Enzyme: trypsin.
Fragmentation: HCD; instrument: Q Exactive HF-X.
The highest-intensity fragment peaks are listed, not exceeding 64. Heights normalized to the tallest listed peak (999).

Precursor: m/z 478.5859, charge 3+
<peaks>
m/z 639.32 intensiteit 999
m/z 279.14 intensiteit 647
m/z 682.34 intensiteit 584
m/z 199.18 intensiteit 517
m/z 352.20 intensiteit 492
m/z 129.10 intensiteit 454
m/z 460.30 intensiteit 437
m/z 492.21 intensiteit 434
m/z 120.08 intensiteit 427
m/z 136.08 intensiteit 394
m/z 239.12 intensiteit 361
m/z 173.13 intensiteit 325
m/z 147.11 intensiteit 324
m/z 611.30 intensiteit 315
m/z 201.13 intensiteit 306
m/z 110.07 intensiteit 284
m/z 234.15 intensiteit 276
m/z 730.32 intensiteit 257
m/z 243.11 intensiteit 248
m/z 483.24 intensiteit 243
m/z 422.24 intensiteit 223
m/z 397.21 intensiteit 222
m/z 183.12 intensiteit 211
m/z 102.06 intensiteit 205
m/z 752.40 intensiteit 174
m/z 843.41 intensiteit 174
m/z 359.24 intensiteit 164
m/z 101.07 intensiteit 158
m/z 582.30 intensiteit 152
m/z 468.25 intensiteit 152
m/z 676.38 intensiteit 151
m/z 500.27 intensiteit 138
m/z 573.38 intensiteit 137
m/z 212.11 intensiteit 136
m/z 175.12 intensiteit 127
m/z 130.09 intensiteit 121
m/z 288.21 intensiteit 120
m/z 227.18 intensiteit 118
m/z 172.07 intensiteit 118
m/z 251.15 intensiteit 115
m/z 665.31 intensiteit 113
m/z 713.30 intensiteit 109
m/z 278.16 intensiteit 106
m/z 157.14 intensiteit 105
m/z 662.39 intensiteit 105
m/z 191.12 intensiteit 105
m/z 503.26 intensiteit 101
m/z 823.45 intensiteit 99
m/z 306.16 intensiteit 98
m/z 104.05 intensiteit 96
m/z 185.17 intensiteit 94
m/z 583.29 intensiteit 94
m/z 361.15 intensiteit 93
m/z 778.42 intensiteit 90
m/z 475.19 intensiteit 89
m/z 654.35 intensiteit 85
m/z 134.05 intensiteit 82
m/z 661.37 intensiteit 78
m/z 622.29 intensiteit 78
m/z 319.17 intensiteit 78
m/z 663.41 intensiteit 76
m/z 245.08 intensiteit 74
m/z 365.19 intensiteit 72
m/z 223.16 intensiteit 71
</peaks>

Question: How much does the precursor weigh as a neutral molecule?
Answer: Subtract 1.00728 from the m/z and multiply the result by 3: 1432.736 Da.

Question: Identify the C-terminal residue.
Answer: Lysine, i.e. K.

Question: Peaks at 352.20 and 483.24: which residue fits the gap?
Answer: Taking the difference yields 131.04, in agreement with methionine (M), residue mass 131.04.

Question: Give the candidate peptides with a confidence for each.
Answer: THLMQAIGNAYSK
P(correct): 0.99

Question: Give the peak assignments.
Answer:
101.07  immonium Q
104.05  immonium M
110.07  immonium H
129.10  y1-18
130.09  y1-17
136.08  immonium Y
147.11  y1
172.07  internal GN
223.16  internal HL-28
234.15  y2
239.12  b2
243.11  internal GNA
251.15  internal HL
306.16  b5^2
352.20  b3
397.21  y3
468.25  y4
483.24  b4
582.30  y5
611.30  b5
622.29  y6-17
639.32  y6
654.35  a6
665.31  b6-17
682.34  b6
752.40  y7